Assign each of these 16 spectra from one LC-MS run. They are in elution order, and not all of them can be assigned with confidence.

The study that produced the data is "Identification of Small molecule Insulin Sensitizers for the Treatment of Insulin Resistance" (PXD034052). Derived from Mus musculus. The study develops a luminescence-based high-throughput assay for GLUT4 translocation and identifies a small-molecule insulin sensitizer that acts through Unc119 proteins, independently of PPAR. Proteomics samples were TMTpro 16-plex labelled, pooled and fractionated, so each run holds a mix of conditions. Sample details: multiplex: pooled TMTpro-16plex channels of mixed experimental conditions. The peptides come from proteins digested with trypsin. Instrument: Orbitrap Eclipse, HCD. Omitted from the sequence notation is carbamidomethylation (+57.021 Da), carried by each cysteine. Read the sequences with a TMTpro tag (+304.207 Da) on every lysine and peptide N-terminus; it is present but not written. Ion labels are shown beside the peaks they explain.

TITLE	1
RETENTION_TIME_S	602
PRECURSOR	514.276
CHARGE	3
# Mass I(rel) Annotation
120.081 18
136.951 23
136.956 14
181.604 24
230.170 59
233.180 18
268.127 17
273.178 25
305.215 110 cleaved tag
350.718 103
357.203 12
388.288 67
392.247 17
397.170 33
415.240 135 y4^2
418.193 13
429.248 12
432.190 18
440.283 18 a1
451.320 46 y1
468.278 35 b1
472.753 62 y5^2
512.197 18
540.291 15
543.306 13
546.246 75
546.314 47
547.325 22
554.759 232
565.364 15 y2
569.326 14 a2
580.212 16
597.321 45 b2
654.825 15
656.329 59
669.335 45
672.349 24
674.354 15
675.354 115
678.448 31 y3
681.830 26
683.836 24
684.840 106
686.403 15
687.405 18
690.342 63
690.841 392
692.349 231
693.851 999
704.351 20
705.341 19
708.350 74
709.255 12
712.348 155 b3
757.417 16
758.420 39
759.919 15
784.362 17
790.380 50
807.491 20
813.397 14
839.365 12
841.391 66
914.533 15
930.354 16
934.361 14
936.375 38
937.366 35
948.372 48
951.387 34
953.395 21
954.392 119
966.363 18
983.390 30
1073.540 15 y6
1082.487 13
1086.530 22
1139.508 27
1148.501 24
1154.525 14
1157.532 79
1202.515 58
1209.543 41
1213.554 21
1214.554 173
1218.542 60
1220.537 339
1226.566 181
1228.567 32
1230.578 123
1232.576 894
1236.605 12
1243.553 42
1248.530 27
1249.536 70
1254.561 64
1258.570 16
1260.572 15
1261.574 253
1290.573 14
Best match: YEDEINK with a sodium ion in place of a proton (+21.982 Da) (unlocalised)
Assignment confidence: tentative

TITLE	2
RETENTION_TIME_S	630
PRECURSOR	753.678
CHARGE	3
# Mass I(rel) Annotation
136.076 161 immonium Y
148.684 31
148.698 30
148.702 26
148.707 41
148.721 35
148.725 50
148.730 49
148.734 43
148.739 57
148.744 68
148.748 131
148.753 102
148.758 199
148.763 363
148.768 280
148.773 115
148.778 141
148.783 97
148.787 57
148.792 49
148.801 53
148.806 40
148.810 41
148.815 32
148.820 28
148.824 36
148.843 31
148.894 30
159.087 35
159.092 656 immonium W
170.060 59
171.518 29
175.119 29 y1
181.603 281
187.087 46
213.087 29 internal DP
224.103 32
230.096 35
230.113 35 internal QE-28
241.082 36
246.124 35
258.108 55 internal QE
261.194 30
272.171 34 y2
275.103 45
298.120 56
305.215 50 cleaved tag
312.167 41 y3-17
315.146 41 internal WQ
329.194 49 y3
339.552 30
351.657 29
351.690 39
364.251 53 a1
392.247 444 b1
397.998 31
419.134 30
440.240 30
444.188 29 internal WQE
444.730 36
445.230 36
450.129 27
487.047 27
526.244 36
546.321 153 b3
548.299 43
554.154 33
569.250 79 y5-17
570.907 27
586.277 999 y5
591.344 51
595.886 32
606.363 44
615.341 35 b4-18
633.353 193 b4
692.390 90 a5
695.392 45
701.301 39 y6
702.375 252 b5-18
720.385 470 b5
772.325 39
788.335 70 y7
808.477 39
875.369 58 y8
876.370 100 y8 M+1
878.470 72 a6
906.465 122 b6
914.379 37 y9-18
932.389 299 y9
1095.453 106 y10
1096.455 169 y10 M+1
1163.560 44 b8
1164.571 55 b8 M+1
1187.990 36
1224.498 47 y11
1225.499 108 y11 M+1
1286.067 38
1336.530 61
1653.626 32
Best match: SPGSSWQEYGSSDPCGPR isolated at M+1
Assignment confidence: firm
Calculated mass: 2257.0031 Da
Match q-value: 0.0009

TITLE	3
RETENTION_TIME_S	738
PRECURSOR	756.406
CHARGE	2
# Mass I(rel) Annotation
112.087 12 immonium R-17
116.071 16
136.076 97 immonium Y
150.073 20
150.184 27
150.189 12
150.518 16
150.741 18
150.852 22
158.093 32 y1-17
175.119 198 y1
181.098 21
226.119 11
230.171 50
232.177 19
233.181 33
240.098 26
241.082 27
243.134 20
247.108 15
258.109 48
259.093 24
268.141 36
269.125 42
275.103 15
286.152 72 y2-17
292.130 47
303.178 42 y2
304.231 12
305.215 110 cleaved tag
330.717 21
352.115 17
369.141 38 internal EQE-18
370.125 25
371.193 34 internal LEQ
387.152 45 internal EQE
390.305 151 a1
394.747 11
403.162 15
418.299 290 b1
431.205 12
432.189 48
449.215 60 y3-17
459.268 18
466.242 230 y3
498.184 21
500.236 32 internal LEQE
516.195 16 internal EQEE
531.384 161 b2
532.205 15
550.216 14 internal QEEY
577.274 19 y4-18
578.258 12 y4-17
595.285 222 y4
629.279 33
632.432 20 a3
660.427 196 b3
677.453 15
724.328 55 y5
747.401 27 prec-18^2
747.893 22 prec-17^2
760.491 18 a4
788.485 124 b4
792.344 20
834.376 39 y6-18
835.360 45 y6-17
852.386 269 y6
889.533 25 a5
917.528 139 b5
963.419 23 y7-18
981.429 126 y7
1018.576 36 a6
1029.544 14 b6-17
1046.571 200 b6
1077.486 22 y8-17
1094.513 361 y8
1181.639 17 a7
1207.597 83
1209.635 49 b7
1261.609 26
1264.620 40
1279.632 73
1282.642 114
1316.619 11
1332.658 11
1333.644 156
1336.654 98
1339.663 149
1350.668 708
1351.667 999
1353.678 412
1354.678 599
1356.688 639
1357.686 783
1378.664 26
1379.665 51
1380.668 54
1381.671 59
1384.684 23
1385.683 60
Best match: ILEQEEYQR
Assignment confidence: firm
Calculated mass: 1510.7952 Da
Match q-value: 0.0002

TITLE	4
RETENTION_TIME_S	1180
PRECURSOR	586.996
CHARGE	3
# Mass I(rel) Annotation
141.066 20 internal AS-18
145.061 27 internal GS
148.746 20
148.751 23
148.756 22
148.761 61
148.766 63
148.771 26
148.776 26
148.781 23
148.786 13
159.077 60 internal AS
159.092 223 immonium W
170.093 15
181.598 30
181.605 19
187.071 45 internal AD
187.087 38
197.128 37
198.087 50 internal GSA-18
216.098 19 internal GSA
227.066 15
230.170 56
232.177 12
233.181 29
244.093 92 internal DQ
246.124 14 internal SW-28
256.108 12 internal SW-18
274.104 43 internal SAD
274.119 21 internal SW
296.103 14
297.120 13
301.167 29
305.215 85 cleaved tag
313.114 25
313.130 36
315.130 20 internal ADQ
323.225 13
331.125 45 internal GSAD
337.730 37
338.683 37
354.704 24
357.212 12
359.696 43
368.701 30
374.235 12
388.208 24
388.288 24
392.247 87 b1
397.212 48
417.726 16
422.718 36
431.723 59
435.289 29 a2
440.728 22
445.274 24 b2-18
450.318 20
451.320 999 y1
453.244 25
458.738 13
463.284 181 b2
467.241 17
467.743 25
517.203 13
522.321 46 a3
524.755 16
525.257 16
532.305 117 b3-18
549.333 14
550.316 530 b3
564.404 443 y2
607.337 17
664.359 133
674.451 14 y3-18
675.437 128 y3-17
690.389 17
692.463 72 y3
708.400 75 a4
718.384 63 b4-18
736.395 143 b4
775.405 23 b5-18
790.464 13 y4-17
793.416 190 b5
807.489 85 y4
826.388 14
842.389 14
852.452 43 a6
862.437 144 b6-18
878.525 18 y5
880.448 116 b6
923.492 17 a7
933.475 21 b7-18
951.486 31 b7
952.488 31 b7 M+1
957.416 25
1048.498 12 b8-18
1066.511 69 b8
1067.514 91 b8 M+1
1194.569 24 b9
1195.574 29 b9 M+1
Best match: SASWGSADQLK isolated at M+1
Assignment confidence: firm
Calculated mass: 1756.9605 Da
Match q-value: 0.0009

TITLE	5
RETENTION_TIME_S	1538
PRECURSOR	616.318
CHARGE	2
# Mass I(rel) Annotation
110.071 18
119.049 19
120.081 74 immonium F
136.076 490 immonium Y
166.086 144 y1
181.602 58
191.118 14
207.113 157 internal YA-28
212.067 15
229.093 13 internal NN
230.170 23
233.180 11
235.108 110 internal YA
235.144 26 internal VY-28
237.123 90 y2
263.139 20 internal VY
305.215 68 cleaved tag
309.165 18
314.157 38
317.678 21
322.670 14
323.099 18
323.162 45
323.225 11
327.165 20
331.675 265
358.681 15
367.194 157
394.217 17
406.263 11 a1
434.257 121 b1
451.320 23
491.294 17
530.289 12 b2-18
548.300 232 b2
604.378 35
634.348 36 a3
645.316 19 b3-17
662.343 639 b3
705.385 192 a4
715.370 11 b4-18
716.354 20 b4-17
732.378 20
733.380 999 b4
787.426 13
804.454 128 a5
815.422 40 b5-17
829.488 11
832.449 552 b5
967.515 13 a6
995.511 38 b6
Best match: ENNAVYAF
Assignment confidence: firm
Calculated mass: 1230.6205 Da
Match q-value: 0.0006

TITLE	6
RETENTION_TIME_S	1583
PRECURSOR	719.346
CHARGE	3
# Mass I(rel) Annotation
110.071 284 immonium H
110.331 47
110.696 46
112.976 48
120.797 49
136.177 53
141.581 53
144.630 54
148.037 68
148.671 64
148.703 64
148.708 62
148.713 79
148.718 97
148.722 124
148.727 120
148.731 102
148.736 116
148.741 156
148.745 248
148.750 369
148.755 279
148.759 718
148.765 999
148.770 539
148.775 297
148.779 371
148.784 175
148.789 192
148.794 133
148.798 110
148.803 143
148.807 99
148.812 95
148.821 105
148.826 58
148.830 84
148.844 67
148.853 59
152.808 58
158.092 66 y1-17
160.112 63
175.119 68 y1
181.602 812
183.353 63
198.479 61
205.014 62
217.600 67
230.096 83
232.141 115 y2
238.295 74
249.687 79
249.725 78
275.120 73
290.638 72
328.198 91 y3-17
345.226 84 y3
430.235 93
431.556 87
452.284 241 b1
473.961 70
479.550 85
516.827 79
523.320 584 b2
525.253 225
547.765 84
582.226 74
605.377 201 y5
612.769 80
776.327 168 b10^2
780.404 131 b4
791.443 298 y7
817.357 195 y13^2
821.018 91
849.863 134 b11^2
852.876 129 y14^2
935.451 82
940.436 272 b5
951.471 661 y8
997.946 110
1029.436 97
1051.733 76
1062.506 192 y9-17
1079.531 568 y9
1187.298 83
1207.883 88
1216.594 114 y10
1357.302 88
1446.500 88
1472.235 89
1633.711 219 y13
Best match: FAPCCHQCGEFIIGR
Assignment confidence: firm
Calculated mass: 2155.0086 Da
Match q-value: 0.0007

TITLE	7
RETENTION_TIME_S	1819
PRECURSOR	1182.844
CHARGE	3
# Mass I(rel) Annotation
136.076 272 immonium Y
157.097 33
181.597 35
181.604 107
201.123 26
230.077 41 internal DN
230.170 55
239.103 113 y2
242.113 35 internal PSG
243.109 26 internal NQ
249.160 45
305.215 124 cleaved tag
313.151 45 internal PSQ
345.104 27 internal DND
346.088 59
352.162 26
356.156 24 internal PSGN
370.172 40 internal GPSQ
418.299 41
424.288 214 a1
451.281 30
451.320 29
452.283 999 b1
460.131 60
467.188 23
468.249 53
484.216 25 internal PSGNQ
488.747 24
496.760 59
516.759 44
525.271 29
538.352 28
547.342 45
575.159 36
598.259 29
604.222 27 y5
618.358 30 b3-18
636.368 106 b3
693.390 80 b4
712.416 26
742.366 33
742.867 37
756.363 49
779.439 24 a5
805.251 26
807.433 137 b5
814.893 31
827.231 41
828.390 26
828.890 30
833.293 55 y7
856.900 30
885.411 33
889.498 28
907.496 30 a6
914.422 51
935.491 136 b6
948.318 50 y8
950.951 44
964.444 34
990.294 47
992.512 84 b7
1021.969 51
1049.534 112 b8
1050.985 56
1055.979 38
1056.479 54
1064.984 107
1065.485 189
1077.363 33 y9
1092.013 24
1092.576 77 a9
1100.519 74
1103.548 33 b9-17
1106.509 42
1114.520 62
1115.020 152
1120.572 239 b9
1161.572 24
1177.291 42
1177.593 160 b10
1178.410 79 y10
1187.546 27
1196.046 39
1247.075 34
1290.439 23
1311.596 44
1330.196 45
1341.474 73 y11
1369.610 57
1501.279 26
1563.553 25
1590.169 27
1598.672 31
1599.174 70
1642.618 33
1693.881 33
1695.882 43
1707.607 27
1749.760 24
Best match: FPSGNQGGAGPSQGSGGGTGGSVYTEDNDDDLYG with a sodium ion in place of a proton (+21.982 Da); the site is not settled
Assignment confidence: tentative

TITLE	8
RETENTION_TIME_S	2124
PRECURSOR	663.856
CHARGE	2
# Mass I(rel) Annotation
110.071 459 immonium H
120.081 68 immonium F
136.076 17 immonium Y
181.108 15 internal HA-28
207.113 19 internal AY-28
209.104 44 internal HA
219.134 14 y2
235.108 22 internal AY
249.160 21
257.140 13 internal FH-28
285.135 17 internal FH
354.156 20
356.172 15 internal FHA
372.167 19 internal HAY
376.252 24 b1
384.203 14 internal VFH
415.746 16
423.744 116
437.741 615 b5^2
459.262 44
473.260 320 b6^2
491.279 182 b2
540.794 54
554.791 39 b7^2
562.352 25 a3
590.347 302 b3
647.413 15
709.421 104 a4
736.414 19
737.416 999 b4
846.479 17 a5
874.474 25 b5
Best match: ADVFHAYLS
Assignment confidence: firm
Calculated mass: 1325.6940 Da
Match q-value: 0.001

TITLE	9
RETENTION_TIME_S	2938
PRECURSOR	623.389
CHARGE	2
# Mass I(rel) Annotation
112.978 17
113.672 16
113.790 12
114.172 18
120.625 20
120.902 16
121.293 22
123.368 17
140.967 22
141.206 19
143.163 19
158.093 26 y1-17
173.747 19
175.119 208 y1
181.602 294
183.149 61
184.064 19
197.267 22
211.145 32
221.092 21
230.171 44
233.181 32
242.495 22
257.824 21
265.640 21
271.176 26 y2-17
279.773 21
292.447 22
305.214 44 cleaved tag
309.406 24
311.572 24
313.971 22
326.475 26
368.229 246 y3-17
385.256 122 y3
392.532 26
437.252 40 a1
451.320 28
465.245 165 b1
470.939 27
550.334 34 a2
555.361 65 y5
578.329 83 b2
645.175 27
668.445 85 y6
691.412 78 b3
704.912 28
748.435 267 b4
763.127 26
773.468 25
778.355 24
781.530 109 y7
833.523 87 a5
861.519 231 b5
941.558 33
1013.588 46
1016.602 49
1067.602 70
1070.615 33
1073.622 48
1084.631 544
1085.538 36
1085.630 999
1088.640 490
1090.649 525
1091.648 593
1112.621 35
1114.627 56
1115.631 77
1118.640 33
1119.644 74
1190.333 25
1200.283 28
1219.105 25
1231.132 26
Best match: CLLGLPLR
Assignment confidence: firm
Calculated mass: 1244.7600 Da
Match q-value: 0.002

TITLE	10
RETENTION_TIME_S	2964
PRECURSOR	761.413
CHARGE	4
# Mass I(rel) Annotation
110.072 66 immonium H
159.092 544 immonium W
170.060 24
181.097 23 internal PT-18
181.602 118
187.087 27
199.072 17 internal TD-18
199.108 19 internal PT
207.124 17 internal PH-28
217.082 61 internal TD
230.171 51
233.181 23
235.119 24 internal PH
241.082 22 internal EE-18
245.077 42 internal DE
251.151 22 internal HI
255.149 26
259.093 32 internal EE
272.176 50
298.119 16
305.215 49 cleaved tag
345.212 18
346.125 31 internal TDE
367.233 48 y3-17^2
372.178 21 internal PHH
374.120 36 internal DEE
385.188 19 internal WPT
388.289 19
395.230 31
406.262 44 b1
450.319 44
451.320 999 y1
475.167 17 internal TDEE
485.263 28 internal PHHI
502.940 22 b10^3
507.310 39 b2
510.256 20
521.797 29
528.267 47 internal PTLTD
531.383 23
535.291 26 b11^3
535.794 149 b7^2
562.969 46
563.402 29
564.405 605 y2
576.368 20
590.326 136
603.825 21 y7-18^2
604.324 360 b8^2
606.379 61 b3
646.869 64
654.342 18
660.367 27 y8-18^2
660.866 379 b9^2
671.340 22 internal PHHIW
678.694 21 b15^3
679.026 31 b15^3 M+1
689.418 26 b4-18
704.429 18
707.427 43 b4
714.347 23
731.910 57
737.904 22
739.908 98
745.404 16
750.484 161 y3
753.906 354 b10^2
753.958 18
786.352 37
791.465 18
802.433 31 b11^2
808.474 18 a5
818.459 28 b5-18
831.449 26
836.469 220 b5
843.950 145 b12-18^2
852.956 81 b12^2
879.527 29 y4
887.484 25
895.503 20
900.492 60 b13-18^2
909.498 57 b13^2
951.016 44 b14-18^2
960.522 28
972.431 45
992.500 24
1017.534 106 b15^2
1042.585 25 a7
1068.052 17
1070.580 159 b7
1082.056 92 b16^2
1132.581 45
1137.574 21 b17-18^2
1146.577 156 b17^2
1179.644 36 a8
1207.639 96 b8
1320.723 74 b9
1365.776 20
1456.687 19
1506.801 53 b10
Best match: TTVTEPHHIWPTLTDEEWIK isolated at M+1
Assignment confidence: firm
Calculated mass: 3040.6155 Da
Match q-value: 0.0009

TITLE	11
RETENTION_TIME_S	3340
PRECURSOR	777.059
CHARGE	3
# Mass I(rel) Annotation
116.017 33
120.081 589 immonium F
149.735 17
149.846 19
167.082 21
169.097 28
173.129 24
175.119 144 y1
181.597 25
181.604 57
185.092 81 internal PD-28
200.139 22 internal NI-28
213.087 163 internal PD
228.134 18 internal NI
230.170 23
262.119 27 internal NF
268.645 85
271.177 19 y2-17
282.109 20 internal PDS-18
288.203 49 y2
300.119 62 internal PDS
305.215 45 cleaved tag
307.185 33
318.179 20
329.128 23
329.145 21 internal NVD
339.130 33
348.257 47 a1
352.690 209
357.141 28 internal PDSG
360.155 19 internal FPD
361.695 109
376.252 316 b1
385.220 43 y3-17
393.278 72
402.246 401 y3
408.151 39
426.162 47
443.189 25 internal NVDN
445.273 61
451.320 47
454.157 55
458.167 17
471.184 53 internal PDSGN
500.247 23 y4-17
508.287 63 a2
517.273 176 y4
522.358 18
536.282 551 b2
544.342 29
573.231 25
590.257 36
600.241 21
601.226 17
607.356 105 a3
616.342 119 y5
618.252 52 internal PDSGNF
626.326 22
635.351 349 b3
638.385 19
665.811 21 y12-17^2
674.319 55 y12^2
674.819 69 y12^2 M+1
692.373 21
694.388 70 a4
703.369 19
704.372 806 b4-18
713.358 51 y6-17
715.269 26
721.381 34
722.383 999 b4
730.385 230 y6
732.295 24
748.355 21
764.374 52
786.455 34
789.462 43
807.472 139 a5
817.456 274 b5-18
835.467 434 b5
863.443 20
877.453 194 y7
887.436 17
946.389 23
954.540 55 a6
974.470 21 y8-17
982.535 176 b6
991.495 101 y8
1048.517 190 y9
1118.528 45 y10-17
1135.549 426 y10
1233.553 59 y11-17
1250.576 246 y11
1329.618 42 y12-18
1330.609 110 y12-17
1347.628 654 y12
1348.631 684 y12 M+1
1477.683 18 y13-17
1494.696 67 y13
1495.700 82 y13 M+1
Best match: ACVSIFPDSGNFNVDNIR
Assignment confidence: firm
Calculated mass: 2328.1493 Da
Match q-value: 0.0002

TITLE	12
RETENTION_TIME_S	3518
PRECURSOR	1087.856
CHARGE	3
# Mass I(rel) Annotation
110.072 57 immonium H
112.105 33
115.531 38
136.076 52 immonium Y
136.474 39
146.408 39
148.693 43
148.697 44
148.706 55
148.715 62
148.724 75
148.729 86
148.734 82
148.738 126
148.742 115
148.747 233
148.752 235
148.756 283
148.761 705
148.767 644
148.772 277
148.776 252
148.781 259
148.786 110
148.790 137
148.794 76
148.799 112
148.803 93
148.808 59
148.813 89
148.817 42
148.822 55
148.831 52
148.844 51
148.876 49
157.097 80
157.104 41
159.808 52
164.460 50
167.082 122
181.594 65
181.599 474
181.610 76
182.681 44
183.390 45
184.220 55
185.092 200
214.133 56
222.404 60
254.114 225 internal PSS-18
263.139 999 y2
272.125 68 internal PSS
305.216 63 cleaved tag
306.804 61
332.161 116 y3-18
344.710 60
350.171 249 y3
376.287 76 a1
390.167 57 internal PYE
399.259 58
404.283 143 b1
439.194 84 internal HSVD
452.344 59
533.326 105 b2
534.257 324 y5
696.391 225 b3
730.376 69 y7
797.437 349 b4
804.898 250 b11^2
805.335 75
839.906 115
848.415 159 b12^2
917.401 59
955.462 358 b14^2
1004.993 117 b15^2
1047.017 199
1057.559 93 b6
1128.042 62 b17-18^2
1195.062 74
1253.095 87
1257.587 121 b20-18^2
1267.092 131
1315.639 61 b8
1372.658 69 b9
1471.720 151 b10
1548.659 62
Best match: VEYTPYEEGVHSVDVTYDGSPVPSSPF
Assignment confidence: firm
Calculated mass: 3260.5362 Da
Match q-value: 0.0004

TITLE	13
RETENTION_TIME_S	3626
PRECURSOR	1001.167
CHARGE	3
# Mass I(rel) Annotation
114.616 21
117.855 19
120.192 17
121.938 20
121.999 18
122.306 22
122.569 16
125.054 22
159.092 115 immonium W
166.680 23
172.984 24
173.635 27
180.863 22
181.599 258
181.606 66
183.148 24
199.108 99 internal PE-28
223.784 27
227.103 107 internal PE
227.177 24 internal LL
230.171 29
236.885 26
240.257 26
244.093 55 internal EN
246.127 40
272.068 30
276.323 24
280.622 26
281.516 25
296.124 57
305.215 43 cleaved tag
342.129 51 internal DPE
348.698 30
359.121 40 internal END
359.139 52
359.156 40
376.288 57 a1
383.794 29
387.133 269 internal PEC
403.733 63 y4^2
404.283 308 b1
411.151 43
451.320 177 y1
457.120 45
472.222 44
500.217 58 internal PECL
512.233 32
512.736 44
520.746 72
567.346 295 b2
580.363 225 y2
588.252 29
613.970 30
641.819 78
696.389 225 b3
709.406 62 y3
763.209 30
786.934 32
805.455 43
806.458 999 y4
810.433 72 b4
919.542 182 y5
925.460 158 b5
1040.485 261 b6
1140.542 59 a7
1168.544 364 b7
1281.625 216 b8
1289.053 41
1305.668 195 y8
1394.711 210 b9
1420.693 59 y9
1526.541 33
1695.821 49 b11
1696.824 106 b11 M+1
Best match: VYENDDQLLWDPECLPEEK isolated at M+1
Assignment confidence: firm
Calculated mass: 2999.4719 Da
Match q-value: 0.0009

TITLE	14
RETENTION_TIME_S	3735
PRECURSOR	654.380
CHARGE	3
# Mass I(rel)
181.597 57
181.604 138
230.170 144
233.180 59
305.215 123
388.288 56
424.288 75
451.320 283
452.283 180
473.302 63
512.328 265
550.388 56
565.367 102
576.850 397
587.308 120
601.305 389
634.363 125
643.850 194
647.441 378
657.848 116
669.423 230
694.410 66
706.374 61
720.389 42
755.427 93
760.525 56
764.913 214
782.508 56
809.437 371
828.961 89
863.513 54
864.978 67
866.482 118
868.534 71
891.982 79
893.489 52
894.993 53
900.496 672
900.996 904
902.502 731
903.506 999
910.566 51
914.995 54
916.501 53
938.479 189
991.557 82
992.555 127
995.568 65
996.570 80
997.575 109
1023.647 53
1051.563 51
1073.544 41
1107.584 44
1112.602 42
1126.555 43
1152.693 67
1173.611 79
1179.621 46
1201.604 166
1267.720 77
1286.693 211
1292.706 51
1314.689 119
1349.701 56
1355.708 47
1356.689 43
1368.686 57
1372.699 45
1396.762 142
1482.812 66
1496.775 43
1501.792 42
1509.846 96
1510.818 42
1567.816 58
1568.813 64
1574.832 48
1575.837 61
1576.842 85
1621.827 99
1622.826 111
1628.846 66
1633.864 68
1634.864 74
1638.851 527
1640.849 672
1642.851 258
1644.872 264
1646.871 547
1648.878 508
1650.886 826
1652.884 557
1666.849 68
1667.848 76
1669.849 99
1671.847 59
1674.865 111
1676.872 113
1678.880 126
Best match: unknown

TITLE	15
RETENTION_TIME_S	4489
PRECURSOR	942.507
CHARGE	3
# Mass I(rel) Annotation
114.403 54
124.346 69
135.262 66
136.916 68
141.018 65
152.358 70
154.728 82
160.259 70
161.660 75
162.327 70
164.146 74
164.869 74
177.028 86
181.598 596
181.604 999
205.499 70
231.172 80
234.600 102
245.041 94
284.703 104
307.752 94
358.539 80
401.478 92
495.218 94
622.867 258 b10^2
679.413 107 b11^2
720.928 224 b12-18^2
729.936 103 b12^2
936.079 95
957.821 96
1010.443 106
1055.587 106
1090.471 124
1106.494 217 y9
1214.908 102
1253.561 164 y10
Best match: GRPIISASASLTIFPSMFNPEER isolated at M+1
Assignment confidence: tentative

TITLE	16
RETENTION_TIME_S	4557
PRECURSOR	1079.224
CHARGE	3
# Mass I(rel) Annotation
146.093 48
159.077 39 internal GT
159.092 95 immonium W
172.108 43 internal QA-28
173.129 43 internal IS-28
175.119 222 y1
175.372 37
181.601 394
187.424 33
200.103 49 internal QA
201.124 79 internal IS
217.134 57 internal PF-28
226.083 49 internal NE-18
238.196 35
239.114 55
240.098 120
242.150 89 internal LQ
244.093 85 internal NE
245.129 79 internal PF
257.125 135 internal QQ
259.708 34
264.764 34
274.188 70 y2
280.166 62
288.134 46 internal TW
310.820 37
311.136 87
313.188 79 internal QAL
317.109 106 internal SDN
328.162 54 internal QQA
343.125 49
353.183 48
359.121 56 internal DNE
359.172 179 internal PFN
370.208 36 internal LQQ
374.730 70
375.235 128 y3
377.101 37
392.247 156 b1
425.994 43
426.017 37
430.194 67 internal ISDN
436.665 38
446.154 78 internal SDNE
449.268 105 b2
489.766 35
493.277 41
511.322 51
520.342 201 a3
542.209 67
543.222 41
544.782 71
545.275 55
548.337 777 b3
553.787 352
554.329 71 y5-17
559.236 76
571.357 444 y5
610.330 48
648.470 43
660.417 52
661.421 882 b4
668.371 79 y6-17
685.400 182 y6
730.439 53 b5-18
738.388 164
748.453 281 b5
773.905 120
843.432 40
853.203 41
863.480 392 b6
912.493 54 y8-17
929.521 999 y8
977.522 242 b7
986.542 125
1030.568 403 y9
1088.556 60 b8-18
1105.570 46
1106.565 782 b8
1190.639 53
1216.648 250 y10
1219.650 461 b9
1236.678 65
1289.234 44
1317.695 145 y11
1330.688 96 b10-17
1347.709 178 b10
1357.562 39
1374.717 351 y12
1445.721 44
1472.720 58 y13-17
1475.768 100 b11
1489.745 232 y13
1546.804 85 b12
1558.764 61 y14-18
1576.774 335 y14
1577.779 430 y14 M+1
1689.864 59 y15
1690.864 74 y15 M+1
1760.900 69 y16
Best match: SGVISDNELQQALSN[+0.9840]GTWTPFNPVTVR
Assignment confidence: firm
Calculated mass: 3234.6482 Da
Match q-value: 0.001